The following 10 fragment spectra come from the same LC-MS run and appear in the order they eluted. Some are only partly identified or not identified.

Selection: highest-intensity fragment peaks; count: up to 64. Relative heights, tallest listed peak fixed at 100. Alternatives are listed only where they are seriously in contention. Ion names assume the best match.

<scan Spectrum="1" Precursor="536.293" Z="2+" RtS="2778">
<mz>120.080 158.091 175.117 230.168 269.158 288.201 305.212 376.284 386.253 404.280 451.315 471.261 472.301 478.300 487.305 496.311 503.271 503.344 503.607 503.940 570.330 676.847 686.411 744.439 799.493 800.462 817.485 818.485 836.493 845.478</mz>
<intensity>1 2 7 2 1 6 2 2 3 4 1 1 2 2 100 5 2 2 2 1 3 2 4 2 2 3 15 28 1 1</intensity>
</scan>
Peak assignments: y1 +R at 175.117, y2 +L at 288.201, b1 +(tmtpro)-V at 404.280, b2 +V at 503.344, y1-NH3 at 158.091, y5-H3PO4 at 471.261, y6-H3PO4 at 570.330, b5-H3PO4 at 686.411, b6-H3PO4 at 799.493, a1 at 376.284, precursor-H3PO4 2+ at 487.305, cleaved tag at 305.212
Candidate: (tmtpro)-VVGGS(ph)LR (95%)
Formula: C37[13C]7H80N11[15N]2O15P; Species: Homo sapiens; Residues the ladder does not order: G3-S5

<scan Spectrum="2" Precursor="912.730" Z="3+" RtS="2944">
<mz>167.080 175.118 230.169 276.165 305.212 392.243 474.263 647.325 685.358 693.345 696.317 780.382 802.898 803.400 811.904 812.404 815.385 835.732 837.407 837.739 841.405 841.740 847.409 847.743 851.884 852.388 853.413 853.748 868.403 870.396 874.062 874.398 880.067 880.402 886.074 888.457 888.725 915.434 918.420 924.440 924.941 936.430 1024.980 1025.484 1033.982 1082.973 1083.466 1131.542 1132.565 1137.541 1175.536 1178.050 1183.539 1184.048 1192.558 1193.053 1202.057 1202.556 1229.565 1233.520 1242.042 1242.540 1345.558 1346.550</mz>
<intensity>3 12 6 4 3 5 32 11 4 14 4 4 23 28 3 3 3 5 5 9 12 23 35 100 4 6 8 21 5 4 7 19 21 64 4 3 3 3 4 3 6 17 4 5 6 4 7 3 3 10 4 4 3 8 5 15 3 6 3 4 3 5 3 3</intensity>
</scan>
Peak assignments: y1 +R at 175.118, y2 +T at 276.165, y4 +PT at 474.263, y12 2+ at 696.317, y15 2+ +PVD at 851.884, b1 +(tmtpro)-S at 392.243, b3 +WD at 693.345, b4 +S at 780.382, b9 at 1345.558, y7-H3PO4 at 685.358, y11-H3PO4 at 1137.541, y12-H3PO4 2+ at 647.325, y15-H3PO4 2+ at 802.898, b6-H3PO4 at 936.430, b8-H3PO4 at 1132.565, b12-H3PO4 2+ at 815.385, b17-H3PO4 2+ at 1082.973, precursor-H3PO4 3+ at 880.067, cleaved tag at 305.212, y15-H3PO4 2+ isotope at 803.400, y15 2+ isotope at 852.388, b17-H3PO4 2+ isotope at 1083.466, b9 isotope at 1346.550
Candidate: (tmtpro)-SWDSSS(ph)PVDRPEPEAAS(ph)PTTR (85%) / (tmtpro)-SWDSS(ph)SPVDRPEPEAAS(ph)PTTR (10%)
The peaks do not settle the modification site.
Formula: C103[13C]7H173N29[15N]2O46P2; Species: Homo sapiens; Residues the ladder does not order: W2-D3, S5-S6, P7-D9, R10-S17, P18-T19

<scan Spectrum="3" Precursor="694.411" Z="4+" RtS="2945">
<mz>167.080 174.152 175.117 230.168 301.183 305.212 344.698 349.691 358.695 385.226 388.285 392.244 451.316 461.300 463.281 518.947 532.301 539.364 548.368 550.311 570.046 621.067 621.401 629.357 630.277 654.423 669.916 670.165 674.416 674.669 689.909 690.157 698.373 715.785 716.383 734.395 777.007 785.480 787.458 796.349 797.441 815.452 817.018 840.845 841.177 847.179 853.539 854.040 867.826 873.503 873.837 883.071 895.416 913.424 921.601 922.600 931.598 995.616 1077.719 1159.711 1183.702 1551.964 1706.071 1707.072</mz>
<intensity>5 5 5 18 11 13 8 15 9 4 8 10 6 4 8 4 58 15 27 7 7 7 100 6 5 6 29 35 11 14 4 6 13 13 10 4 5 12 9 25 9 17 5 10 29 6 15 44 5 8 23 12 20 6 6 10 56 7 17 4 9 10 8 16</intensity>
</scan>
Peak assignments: y1 +K(tmtpro) at 451.316, y2 +P at 548.368, y4 +PK(tmtpro) at 1077.719, y4 2+ at 539.364, y7 3+ +PTK(tmtpro) at 570.046, y8 2+ +G at 883.071, y9 2+ +P at 931.598, y9 3+ at 621.401, y10 3+ +V at 654.423, y12 3+ +PS at 715.785, b1 +(tmtpro)-S at 392.244, b2 +A at 463.281, b3 +S(ph) at 630.277, b6 +PSV at 913.424, y9-H2O 2+ at 922.600, b3-H3PO4 at 532.301, b4-H3PO4 at 629.357, b5-H3PO4 at 716.383, b5-H2O at 796.349, b6-H3PO4 at 815.452, b6-H2O at 895.416, precursor-H3PO4 4+ at 669.916, precursor-H2O 4+ at 689.909, precursor-NH3 4+ at 690.157, int PGPTK(tmtpro) at 785.480, cleaved tag at 305.212, precursor-H3PO4 4+ isotope at 670.165
Candidate: (tmtpro)-SAS(ph)PSVPGPTK(tmtpro)PK(tmtpro)PK(tmtpro) (99%)
Formula: C98[13C]28H213N22[15N]8O35P; Residues the ladder does not order: P4-S5, P9-K11, P12-K13

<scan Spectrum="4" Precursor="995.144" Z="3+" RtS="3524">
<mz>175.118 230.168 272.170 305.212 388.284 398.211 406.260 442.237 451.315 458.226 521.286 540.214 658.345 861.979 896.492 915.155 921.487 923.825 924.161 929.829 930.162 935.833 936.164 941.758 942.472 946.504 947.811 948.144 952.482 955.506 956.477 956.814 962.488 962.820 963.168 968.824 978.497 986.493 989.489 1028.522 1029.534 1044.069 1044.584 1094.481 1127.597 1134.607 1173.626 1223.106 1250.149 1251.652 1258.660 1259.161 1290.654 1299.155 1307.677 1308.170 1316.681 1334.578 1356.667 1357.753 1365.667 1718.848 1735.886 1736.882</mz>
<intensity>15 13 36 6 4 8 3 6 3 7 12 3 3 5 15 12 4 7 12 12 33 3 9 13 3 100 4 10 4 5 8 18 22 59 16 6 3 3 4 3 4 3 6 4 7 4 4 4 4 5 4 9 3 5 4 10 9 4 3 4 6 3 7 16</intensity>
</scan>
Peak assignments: y1 +R at 175.118, y2 +P at 272.170, y4 +TS(ph) at 540.214, y10 at 1094.481, b1 +(tmtpro)-T at 406.260, b2 +D at 521.286, b3 +H at 658.345, b6 2+ +GAE at 458.226, b7 +I at 1028.522, b8 +V at 1127.597, b9 +Y at 1290.654, b10 2+ +K(tmtpro) at 861.979, y4-H3PO4 at 442.237, b11-H3PO4 2+ at 896.492, b17-H3PO4 2+ at 1173.626, precursor-H3PO4 3+ at 962.488, cleaved tag at 305.212, precursor-H3PO4 3+ isotope at 962.820, b7 isotope at 1029.534
Candidate: (tmtpro)-TDHGAEIVYK(tmtpro)S(ph)PVVSGDTS(ph)PR (95%)
Formula: C111[13C]14H203N29[15N]4O46P2; Residues the ladder does not order: G4-E6, P12-D17, T18-S19

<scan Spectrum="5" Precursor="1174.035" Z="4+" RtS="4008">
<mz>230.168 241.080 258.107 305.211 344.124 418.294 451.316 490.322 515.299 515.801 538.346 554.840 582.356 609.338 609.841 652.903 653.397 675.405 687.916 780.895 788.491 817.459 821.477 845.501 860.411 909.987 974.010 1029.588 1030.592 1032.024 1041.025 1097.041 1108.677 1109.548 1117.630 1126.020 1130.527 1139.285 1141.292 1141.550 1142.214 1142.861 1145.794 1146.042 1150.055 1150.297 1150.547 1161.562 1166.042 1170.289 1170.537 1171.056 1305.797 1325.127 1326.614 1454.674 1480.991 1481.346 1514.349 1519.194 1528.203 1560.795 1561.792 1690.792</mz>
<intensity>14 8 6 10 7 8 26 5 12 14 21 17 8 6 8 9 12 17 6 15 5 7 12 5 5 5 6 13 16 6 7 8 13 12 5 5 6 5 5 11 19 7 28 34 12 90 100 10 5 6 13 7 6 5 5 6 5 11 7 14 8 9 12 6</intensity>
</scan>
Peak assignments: y1 +K(tmtpro) at 451.316, y2 +S at 538.346, y3 +H at 675.405, y4 +L at 788.491, y5 +G at 845.501, y7 +PS at 1029.588, y7 2+ at 515.299, y9 2+ +TS at 609.338, y12 +PMD at 1560.795, y12 2+ at 780.895, b1 +(tmtpro)-I at 418.294, b3 2+ +K(tmtpro)E at 490.322, b4 +E at 1108.677, b4 2+ at 554.840, b6 2+ +PV at 652.903, b12-H3PO4 2+ at 974.010, int PMD at 344.124, cleaved tag at 305.211, y7 2+ isotope at 515.801, y9 2+ isotope at 609.841, y7 isotope at 1030.592, y12 isotope at 1561.792
Candidate: (tmtpro)-IK(tmtpro)EEPVS(ph)EEGEEDEEQEAEEEPMDTSPSGLHSK(tmtpro) (90%)
Formula: C175[13C]21H310N41[15N]6O80PS; Species: Homo sapiens; Residues the ladder does not order: K2-E3, P5-V6, S7-E21, P22-D24, T25-S26, P27-S28

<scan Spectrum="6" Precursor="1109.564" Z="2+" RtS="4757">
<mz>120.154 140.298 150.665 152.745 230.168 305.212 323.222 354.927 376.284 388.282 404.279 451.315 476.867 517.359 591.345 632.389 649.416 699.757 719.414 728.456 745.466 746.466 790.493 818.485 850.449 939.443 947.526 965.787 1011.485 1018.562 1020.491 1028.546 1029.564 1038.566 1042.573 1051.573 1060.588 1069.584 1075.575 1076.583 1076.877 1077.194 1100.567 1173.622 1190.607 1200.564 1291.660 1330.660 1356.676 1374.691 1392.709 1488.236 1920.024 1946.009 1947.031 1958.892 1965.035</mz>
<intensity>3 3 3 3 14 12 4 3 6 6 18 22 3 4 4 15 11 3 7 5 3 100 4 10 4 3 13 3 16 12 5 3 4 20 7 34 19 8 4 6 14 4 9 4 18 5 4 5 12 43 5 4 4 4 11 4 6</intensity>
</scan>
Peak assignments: y1 +K(tmtpro) at 451.315, y3 +PT at 649.416, y4 +P at 746.466, y8 at 1200.564, b1 +(tmtpro)-V at 404.279, b2 +L at 517.359, b3 +D at 632.389, b4 +S at 719.414, b5 +V at 818.485, b6 +E at 947.526, b7 +A at 1018.562, b8 +G at 1075.575, b9 +D at 1190.607, b10 +T at 1291.660, y4-H2O at 728.456, y6-NH3 at 1011.485, y9-H3PO4 at 1173.622, b11-H3PO4 at 1374.691, a1 at 376.284, a5 at 790.493, precursor-H3PO4 2+ at 1060.588, precursor-H2O 2+ at 1100.567, cleaved tag at 305.212
Candidate: (tmtpro)-VLDSVEAGDTT(ph)PPTK(tmtpro) (98%)
Formula: C81[13C]14H159N18[15N]4O35P; Species: Homo sapiens; Residues the ladder does not order: P13-T14

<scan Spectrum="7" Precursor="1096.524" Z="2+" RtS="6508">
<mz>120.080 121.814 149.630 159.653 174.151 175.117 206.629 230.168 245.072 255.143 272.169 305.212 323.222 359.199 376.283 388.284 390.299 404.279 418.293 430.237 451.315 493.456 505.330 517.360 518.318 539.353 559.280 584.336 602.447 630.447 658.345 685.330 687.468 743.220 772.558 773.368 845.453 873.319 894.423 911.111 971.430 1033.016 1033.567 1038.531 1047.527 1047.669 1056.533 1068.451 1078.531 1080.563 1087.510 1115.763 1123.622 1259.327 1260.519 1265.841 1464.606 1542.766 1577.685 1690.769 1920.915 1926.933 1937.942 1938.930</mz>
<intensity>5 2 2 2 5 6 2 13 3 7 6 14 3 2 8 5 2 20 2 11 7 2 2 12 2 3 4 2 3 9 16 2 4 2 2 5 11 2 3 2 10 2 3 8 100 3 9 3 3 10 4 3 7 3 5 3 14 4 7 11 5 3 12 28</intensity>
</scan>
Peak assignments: y1 +R at 175.117, y2 +P at 272.169, y3 +S at 359.199, y4 +A at 430.237, y5 +E at 559.280, y6 +V at 658.345, y7 +D at 773.368, b1 +(tmtpro)-V at 404.279, b2 +L at 517.360, b3 +L at 630.447, b4 +G at 687.468, b8 at 1123.622, y2-NH3 at 255.143, y9-H3PO4 at 971.430, y12-H3PO4 at 1260.519, y14-H3PO4 at 1464.606, y15-H3PO4 at 1577.685, y16-H3PO4 at 1690.769, a1 at 376.283, a3 at 602.447, precursor-H3PO4 2+ at 1047.527, precursor-H2O 2+ at 1087.510, int DE at 245.072, imm. F at 120.080, cleaved tag at 305.212
Candidate: (tmtpro)-VLLGFSSDES(ph)DVEASPR (95%)
Formula: C85[13C]7H148N21[15N]2O36P; Residues the ladder does not order: F5-D8, E9-S10

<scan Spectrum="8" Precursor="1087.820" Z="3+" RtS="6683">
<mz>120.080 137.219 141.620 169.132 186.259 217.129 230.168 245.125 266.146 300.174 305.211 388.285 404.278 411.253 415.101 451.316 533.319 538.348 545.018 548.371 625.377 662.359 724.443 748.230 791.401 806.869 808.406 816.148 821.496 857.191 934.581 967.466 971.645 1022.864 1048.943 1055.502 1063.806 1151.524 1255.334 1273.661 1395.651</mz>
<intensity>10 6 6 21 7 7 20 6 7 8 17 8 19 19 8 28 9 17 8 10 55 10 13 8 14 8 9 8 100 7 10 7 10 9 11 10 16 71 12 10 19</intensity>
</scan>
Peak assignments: y1 +K(tmtpro) at 451.316, y2 +S at 538.348, y3 +S at 625.377, y4 +V at 724.443, y5 +P at 821.496, y5 2+ at 411.253, y6 +L at 934.581, b1 +(tmtpro)-V at 404.278, b2 +E at 533.319, b3 +E at 662.359, b4 +E at 791.401, b8 at 1151.524, b10 +PF at 1395.651, int PF-CO at 217.129, int PF at 245.125, imm. F at 120.080, cleaved tag at 305.211
Candidate: (tmtpro)-VEEESTGDPFGFDSDDES(ph)LPVSSK(tmtpro) (50%) / (tmtpro)-VEEESTGDPFGFDS(ph)DDESLPVSSK(tmtpro) (50%)
The peaks do not settle the modification site.
Species: Homo sapiens

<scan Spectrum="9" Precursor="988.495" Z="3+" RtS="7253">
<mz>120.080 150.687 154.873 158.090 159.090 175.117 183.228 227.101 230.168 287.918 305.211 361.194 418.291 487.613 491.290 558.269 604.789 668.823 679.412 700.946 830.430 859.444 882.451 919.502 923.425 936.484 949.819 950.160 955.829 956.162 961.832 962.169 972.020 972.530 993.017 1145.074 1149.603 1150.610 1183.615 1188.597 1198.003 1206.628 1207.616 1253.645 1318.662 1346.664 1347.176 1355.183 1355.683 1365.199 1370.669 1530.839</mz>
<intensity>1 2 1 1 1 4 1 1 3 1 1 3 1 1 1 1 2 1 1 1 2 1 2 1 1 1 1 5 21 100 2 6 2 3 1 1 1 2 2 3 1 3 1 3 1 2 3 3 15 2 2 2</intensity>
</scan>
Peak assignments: y1 +R at 175.117, y2 +W at 361.194, b1 +(tmtpro)-W at 491.290, b5 at 923.425, b7 2+ +ER at 604.789, b8 2+ +Q at 668.823, b11 2+ +PLL at 830.430, y1-NH3 at 158.090, y5-H3PO4 at 558.269, y9-H3PO4 at 882.451, y12-H3PO4 at 1149.603, y13-H3PO4 at 1206.628, y19-H3PO4 2+ at 972.020, precursor-H3PO4 3+ at 955.829, imm. W at 159.090, cleaved tag at 305.211, y19-H3PO4 2+ isotope at 972.530
Candidate: (tmtpro)-WSSEEERQPLLGPGLGPGLGAS(ph)WR (90%)
Formula: C123[13C]7H201N34[15N]2O41P; Species: Homo sapiens; Residues the ladder does not order: S2-E5, E6-R7, P9-L11, G12-S22

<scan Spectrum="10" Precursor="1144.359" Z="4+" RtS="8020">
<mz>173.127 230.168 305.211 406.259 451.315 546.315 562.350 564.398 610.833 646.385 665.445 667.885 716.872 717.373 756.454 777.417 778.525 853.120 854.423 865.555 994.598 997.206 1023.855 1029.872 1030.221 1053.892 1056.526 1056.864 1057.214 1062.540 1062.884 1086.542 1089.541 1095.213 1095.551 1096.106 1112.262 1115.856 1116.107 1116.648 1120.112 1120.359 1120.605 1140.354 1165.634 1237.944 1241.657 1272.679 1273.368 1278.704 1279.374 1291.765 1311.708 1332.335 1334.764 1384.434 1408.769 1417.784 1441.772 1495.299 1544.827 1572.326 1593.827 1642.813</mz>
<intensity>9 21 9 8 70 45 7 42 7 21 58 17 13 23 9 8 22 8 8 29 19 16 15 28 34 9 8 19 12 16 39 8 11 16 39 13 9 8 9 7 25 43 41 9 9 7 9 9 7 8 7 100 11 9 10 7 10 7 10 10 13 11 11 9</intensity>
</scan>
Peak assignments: y1 +K(tmtpro) at 451.315, y2 +L at 564.398, y3 +T at 665.445, y4 +L at 778.525, y5 +S at 865.555, y6 +E at 994.598, y9 +PSL at 1291.765, y9 2+ at 646.385, b1 +(tmtpro)-T at 406.259, b5 at 854.423, b8 2+ +PLR at 610.833, b10 2+ +PD at 716.872, b24 3+ at 1095.213, b3-H3PO4 at 546.315, b5-H3PO4 at 756.454, b10-H3PO4 at 1334.764, b10-H3PO4 2+ at 667.885, b16-H3PO4 2+ at 1165.634, int EK(tmtpro) at 562.350, cleaved tag at 305.211, b10 2+ isotope at 717.373, b24 3+ isotope at 1095.551
Candidate: (tmtpro)-TAS(ph)PLPLRPDAPVEK(tmtpro)S(ph)PEETATQVPSLESLTLK(tmtpro) (85%)
Formula: C178[13C]21H334N42[15N]6O68P2; Species: Homo sapiens; Residues the ladder does not order: A2-L5, P6-R8, P9-D10, A11-V24, P25-L27

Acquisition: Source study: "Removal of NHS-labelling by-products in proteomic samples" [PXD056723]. The study covers Homo sapiens and Bos taurus. Conditions of this sample: strain: Expi293; material: cell line tryptic peptides; treatment: pooled quench conditions; extract: phosphopeptide enriched (Zr IMAC); pooled channels: Tris, hydroxylamine, methylamine quench. Proteins were digested with trypsin. Fragment spectra were generated by HCD and measured on Orbitrap Ascend.